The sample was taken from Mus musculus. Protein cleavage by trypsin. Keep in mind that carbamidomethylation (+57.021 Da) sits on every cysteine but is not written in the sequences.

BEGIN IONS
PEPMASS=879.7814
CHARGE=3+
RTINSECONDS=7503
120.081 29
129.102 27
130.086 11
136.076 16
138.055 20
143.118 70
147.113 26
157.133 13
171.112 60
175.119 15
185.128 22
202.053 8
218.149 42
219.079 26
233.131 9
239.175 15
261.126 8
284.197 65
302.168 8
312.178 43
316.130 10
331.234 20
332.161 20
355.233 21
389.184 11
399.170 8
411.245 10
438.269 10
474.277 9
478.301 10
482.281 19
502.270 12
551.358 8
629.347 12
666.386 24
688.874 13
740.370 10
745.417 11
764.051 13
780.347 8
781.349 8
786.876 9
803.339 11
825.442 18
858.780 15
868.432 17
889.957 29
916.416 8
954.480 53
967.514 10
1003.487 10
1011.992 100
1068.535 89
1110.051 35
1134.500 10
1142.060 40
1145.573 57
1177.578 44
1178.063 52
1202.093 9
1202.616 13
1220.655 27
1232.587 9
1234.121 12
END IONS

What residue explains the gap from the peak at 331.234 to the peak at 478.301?
A difference of 147.067 is observed; it matches phenylalanine (F), residue mass 147.068.

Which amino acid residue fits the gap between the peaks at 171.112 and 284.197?
The difference is 113.085, which corresponds to leucine or isoleucine (L/I), residue mass 113.084.

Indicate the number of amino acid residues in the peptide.
Residue count: 24.

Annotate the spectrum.
Imm-F (120.08) | y(1)-H2O (129.10) | y(1)-NH3 (130.09) | a(2) (143.12) | y(1) (147.11) | int. LA-CO (157.13) | b(2) (171.11) | int. LA (185.13) | y(2) (218.15) | int. AM(ox) (219.08) | int. M(ox)L-CO (233.13) | int. M(ox)L (261.13) | b(3) (284.20) | y(3) (331.23) | int. LAM(ox) (332.16) | b(4) (355.23) | b(5)-CH4SO (438.27) | a(5) (474.28) | y(4) (478.30) | b(5) (502.27) | b(6)-CH4SO (551.36) | y(6) (666.39) | y(13)²⁺ (688.87) | y(14)²⁺ (745.42) | y(15)²⁺ (825.44) | y(8) (868.43) | y(16)²⁺ (889.96) | y(17)²⁺ (954.48) | y(9) (967.51) | y(18)-NH3²⁺ (1003.49) | y(18)²⁺ (1011.99) | y(19)²⁺ (1068.54) | y(20)-CH4SO²⁺ (1110.05) | y(20)²⁺ (1142.06) | y(21)-CH4SO²⁺ (1145.57) | y(21)²⁺ (1177.58) | b(22)-NH3²⁺ (1202.09) | y(12) (1220.66) | y(22)²⁺ (1234.12)

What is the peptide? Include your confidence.
GILAM(ox)LDEECLRPGVVSDSTFLAK, confident, 99%

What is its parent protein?
Unconventional myosin-Ia (Myo1a, O88329), residues 448 to 471.

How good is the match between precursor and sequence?
The error is +1.3 ppm, given a calculated m/z of 879.7803.